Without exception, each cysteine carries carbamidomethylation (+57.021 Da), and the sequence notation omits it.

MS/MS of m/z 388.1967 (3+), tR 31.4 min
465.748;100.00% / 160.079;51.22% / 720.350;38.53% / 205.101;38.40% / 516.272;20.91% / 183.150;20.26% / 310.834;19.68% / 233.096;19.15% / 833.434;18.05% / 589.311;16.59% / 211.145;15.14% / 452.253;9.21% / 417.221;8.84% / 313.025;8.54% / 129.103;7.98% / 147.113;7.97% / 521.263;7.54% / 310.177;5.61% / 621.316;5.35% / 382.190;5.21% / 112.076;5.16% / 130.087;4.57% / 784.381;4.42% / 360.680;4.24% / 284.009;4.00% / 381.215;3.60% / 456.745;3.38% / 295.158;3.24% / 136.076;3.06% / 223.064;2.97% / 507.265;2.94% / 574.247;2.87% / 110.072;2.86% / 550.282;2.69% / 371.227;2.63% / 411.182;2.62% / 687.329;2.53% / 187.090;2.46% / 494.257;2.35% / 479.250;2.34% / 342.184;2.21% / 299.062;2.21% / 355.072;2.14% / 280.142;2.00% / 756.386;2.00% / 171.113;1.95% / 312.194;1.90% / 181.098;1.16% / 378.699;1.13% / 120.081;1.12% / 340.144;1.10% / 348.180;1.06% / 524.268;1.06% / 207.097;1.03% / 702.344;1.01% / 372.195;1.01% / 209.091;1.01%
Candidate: MTPLMHAAYK
Assignment confidence: secure, 99%
Runners-up: n/a
Mods: none
Mass error: +0.7 ppm
Source protein: Ankyrin repeat and MYND domain-containing protein 2 (ANKMY2, Q8IV38)
Location: 47-56
Taxon: Homo sapiens
Observed mass: 1161.568 Da
Order not shown by the fragments: none
Matched peaks:
mz,ion
110.072,imm H
129.103,y1-H2O
130.087,y1-NH3
136.076,imm Y
147.113,y1
183.150,internal PL-CO
205.101,a2
211.145,internal PL
233.096,b2
280.142,internal HAA
295.158,y5++
310.177,y2
310.834,y8+++
312.194,internal TPL
340.144,internal MHA
342.184,internal PLM
360.680,y6++
381.215,y3
382.190,prec-H2O+++
411.182,internal MHAA
417.221,y7++
452.253,y4
465.748,y8++
507.265,y9-H2O++
516.272,y9++
550.282,internal PLMHA
589.311,y5
621.316,internal PLMHAA
720.350,y6
833.434,y7

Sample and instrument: Taxonomy: Homo sapiens. Fragmentation by HCD.